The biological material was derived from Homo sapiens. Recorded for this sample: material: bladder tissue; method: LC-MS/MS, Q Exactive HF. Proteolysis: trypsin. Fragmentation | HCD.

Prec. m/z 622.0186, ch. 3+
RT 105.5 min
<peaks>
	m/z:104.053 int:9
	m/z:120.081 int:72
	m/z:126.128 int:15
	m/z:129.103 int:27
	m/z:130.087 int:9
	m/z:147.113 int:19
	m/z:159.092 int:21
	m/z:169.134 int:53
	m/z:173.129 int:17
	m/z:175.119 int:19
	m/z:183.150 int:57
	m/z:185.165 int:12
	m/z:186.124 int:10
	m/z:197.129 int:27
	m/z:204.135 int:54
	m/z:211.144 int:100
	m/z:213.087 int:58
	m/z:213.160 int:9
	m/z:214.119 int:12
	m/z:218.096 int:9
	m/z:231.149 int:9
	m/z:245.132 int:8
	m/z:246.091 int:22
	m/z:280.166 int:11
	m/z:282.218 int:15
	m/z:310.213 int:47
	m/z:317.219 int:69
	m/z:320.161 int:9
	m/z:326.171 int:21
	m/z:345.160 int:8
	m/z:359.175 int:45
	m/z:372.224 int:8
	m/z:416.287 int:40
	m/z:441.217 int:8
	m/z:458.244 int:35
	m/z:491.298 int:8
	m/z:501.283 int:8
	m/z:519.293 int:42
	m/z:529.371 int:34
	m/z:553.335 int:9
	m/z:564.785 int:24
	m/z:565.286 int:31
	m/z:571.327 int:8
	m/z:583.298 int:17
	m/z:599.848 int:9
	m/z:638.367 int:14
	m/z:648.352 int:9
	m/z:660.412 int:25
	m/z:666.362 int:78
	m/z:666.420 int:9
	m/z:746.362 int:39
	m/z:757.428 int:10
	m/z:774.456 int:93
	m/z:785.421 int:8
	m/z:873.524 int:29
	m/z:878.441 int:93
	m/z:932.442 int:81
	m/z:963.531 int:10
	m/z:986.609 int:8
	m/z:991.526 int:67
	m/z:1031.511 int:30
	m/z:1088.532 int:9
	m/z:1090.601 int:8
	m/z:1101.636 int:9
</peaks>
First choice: KATAFFPDLVNMLVLGK
Confidence: almost certain, 99%
Lower-ranked matches: none found
Mods: none
Formula: C88H142N20O22S
Calculated monoisotopic mass: 1863.0328 Da
Precursor error: +0.6 ppm
Intensity explained: 63%
Taxon: Homo sapiens
Order not shown by the fragments: K1-A4
Matched peaks: 147.113 y1, 204.135 y2, 317.219 y3, 416.287 y4, 529.371 y5, 660.412 y6, 774.456 y7, 873.524 y8, 986.609 y9, 1101.636 y10, 599.848 y11^2, 372.224 b4, 519.293 b5, 666.362 b6, 878.441 b8, 991.526 b9, 1090.601 b10, 129.103 y1-H2O, 130.087 y1-NH3, 186.124 y2-H2O, 757.428 y7-NH3, 501.283 b5-H2O, 648.352 b6-H2O, 491.298 a5, 638.367 a6, 963.531 a9, 185.165 internal LV-CO, 213.087 internal PD, 213.160 internal LV, 214.119 internal VN, 218.096 internal NM-CO, 245.132 internal ML, 246.091 internal NM, 320.161 internal TAF, 326.171 internal PDL, 345.160 internal VNM, 359.175 internal NML, 458.244 internal LVNM, 104.053 imm(M), 120.081 imm(F)